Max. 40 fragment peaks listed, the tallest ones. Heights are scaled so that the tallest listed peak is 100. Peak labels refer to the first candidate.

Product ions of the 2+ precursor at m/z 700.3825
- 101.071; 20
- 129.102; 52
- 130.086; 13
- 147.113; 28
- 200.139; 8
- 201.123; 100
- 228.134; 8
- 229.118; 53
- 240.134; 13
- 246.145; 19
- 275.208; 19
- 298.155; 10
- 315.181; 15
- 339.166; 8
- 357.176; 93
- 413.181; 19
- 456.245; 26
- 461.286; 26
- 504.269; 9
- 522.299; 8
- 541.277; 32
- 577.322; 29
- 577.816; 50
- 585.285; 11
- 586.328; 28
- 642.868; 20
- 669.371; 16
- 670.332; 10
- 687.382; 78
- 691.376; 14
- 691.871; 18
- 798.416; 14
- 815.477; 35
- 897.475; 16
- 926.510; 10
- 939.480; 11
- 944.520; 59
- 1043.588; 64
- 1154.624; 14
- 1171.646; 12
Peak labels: {"101.071": "imm. Q", "129.102": "y1-H2O", "130.086": "y1-NH3", "147.113": "y1", "200.139": "internal QV-CO", "201.123": "a2", "228.134": "internal QV", "229.118": "b2", "275.208": "y2", "315.181": "internal WK", "339.166": "b3-H2O", "357.176": "b3", "413.181": "internal PEW", "456.245": "b4", "461.286": "y3", "522.299": "y8 2+", "541.277": "internal KPEW", "577.322": "y9-H2O 2+", "577.816": "y9-NH3 2+", "585.285": "b5", "586.328": "y9 2+", "642.868": "y10 2+", "669.371": "y5-H2O", "687.382": "y5", "691.376": "p-H2O 2+", "691.871": "p-NH3 2+", "815.477": "y6", "926.510": "y7-H2O", "939.480": "b8", "944.520": "y7", "1043.588": "y8", "1154.624": "y9-NH3", "1171.646": "y9"}
Likeliest peptide: DLQVEKPEWKK
Posterior probability: 0.99
Intensity explained: 92%; Observed mass: 1398.750 Da

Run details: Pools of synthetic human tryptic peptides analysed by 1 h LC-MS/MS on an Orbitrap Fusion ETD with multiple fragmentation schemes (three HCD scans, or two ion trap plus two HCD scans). Fragmentation was done with HCD. Source: synthetic peptides.